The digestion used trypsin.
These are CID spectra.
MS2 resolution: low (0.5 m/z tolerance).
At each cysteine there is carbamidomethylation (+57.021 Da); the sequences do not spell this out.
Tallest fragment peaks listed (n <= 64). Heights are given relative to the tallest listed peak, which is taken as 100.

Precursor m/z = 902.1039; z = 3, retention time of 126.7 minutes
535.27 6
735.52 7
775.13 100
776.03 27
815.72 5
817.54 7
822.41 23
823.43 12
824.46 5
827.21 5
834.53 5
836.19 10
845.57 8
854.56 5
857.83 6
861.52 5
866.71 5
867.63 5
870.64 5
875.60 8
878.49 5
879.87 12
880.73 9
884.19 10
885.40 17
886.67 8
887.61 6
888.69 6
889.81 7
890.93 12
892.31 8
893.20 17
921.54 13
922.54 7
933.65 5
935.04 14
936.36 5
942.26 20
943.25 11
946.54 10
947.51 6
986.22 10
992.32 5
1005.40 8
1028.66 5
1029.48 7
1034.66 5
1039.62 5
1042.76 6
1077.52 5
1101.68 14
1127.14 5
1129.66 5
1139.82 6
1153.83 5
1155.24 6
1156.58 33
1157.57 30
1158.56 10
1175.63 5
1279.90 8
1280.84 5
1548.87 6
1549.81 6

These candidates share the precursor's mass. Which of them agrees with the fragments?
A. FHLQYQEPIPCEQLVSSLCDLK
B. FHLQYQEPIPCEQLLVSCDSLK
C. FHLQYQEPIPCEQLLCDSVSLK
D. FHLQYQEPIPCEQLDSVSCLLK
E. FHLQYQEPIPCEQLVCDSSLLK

Option: A; peptide: FHLQYQEPIPCEQLVSSLCDLK. The b and y ion matches total 17 for A, 12 for B, 14 for C, 13 for D and 14 for E.

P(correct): 99%
Interpreted peaks: 535.27 -> y4; 735.52 -> y6; 775.13 -> y13++; 817.54 -> b6; 822.41 -> y7; 823.43 -> y7 isotope; 836.19 -> b13++; 879.87 -> y15++; 892.31 -> b14++; 921.54 -> y8; 922.54 -> y8 isotope; 942.26 -> b15++; 946.54 -> b7; 947.51 -> b7 isotope; 1034.66 -> y9; 1156.58 -> b9; 1157.57 -> b9 isotope; 1279.90 -> b21++; 1548.87 -> y13; 1549.81 -> y13 isotope